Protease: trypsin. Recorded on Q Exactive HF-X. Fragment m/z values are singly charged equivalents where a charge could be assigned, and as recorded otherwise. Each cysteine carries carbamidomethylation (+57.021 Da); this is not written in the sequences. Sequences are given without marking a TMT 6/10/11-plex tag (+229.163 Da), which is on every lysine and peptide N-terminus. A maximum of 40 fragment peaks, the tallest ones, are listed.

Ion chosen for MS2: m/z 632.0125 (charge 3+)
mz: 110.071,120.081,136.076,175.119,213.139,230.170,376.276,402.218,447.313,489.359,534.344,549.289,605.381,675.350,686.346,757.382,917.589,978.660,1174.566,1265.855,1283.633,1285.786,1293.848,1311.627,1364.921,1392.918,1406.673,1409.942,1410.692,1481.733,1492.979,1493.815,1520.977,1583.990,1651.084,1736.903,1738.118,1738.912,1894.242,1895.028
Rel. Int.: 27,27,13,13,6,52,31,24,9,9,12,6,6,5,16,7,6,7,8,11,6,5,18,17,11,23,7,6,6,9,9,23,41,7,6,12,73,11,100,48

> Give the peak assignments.
- y1, 376.276
- y2, 489.359
- b2, 402.218
- b3, 549.289
- b4, 686.346
- b5, 757.382
- imm H, 110.071
- imm F, 120.081
- imm Y, 136.076
- whole tag, 230.170

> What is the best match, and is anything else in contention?
GN[Deamidated]FHAVYRDDLK [confident, 98%]

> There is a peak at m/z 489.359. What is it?
m/z 489.359: y2, the last 2 residues (LK), charge 1+.

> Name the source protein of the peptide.
Protein S100-A8 (S100A8, P05109), residues 24 to 35.